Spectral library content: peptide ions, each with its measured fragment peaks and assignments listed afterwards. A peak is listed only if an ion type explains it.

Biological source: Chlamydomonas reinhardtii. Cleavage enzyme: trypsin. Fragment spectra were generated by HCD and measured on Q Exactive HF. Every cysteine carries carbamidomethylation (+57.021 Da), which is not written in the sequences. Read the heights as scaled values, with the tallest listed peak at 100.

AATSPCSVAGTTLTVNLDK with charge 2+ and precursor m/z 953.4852
{133.04, 29} (Imm-C(cam)),{143.08, 46} (b2),{147.11, 25} (y1),{157.10, 18} (int(SP-CO)),
{185.09, 22} (int(SP)),{200.14, 14} (int(NL-CO)),{226.12, 66} (b3-H2O),{228.13, 17} (int(NL)),
{230.10, 57} (int(PC-CO)),{244.13, 35} (b3),{248.07, 16} (int(CS)),{258.09, 100} (int(PC)),
{262.14, 60} (y2),{313.15, 41} (b4-H2O),{315.17, 22} (int(TVN)),{327.11, 51} (int(SPC-H2O)),
{345.12, 70} (int(SPC)),{375.22, 22} (y3),{444.19, 24} (int(PCSV)),{472.24, 18} (y4-NH3),
{489.27, 76} (y4),{588.33, 24} (y5),{689.38, 40} (y6),{1061.58, 32} (y10),
{1132.62, 44} (y11),{1318.71, 16} (y13)
Posterior probability: 99%

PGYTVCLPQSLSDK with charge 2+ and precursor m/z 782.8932
{127.09, 25} (a2),{129.10, 35} (y1-H2O),{130.09, 10} (y1-NH3),{133.04, 12} (Imm-C(cam)),
{136.08, 78} (Imm-Y),{147.11, 21} (y1),{155.08, 100} (b2),{173.13, 11} (int(TV-CO)),
{201.12, 10} (int(TV)),{226.12, 40} (int(PQ)),{246.13, 8} (int(CL-CO)),{274.12, 9} (int(CL)),
{290.15, 9} (a3),{295.14, 17} (int(PQS-H2O)),{313.15, 21} (int(PQS)),{318.15, 30} (b3),
{349.17, 22} (y3),{391.20, 8} (a4),{401.18, 33} (b4-H2O),{419.19, 12} (b4),
{549.29, 23} (y5),{628.29, 13} (int(PQSLSD)),{774.40, 50} (y7)
Posterior probability: 99%

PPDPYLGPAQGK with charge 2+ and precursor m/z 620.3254
{86.10, 40} (Imm-L/I),{101.07, 40} (Imm-Q),{127.09, 17} (int(GP-CO)),{129.10, 83} (y1-H2O),
{130.09, 31} (y1-NH3),{136.08, 44} (Imm-Y),{141.10, 20} (int(PA-CO)),{147.11, 36} (y1),
{155.08, 31} (int(GP)),{169.10, 18} (int(PA)),{185.09, 29} (int(PD-CO)),{186.12, 31} (y2-H2O),
{204.13, 69} (y2),{213.09, 59} (int(PD)),{226.12, 19} (int(GPA)),{233.13, 55} (int(PY-CO)),
{261.12, 39} (int(PY)),{297.16, 23} (int(PAQ)),{310.14, 100} (b3),{314.18, 24} (y3-H2O),
{315.16, 40} (y3-NH3),{332.19, 21} (y3),{354.18, 18} (int(GPAQ)),{500.28, 29} (y5),
{542.26, 18} (a5),{557.30, 70} (y6),{570.26, 19} (b5),{670.39, 29} (y7),
{740.36, 41} (b7),{833.45, 18} (y8),{930.50, 30} (y9)
Posterior probability: 98%